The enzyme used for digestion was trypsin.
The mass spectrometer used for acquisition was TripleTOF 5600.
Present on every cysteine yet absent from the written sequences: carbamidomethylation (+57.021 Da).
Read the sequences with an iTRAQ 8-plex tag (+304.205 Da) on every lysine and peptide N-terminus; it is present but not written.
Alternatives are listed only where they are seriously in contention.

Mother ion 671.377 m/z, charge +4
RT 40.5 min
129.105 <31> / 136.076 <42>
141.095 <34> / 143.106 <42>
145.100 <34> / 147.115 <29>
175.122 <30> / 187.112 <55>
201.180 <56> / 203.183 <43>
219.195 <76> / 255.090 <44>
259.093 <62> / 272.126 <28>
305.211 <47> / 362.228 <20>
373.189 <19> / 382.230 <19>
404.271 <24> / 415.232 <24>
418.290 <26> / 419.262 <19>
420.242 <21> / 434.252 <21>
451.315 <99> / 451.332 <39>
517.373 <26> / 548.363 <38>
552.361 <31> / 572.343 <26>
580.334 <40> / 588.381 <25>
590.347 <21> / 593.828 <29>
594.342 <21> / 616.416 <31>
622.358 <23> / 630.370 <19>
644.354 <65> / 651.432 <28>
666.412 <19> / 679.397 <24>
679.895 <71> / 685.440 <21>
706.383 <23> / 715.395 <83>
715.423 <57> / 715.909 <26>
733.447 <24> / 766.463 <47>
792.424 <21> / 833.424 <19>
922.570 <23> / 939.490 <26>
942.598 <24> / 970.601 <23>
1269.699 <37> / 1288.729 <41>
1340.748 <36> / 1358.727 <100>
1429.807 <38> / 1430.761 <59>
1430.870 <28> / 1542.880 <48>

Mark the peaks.
451.32 y1
552.36 y2
651.43 y3
766.46 y4
922.57 y6
434.25 b1
590.35 b2
970.60 b6
644.35 b9 2+
679.90 b10 2+
1429.81 b11
715.40 b11 2+
1542.88 b12
572.34 b2-H2O
685.44 b3-H2O
1269.70 b9-H2O
1340.75 b10-H2O
706.38 b11-H2O 2+
942.60 a6
305.21 cleaved tag

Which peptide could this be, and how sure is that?
1. ERLPGISETAAIFAGVDVTK - 99%

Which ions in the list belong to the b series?
b1, b2, b6, b9, b10, b11 and b12.

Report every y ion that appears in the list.
y1, y2, y3, y4 and y6.

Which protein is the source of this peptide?
Succinate dehydrogenase [ubiquinone] flavoprotein subunit, mitochondrial (Ahy_Scaffold1g106774, A0A444WS55), residues 364 to 383 (shared; other genes: 1).

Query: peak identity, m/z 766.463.
m/z 766.463 is assigned as y4, that is, the last 4 residues (DVTK), charge 1+.